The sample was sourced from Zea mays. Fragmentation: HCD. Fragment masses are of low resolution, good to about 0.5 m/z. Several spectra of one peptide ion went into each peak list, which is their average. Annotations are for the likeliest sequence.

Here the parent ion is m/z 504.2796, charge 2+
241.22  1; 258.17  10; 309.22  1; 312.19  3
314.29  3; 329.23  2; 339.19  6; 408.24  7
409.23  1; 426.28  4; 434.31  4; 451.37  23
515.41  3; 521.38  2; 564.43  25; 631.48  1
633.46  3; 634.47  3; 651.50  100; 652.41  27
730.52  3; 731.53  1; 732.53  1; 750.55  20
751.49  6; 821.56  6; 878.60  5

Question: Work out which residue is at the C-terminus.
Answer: The residue is arginine (R).

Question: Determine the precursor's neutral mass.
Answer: Taking the proton mass 1.00728 off the m/z and then multiplying by 2 gives 1006.545 Da.

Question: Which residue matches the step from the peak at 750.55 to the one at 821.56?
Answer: It works out to 71.01, which fits alanine (A) (residue mass 71.04).

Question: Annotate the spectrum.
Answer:
- 451.37: y3 +LYR
- 564.43: y4 +L
- 651.50: y5 +S
- 750.55: y6 +V
- 821.56: y7 +A
- 878.60: y8 +G
- 258.17: b3 +EGA
- 434.31: y3-NH3
- 633.46: y5-H2O
- 732.53: y6-H2O
- 339.19: b4-H2O
- 426.28: b5-H2O
- 329.23: a4
- 751.49: y6 13C

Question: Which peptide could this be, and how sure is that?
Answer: EGAVSLLYR
Confidence: high, 99%

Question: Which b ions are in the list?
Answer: b3.

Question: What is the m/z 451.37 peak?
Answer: m/z 451.37, ion y3, the last 3 residues (LYR), charge 1+.

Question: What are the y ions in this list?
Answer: y3, y4, y5, y6, y7 and y8.

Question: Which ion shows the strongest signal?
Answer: m/z 651.50 is labelled y5, which refers to the last 5 residues (SLLYR), charge 1+.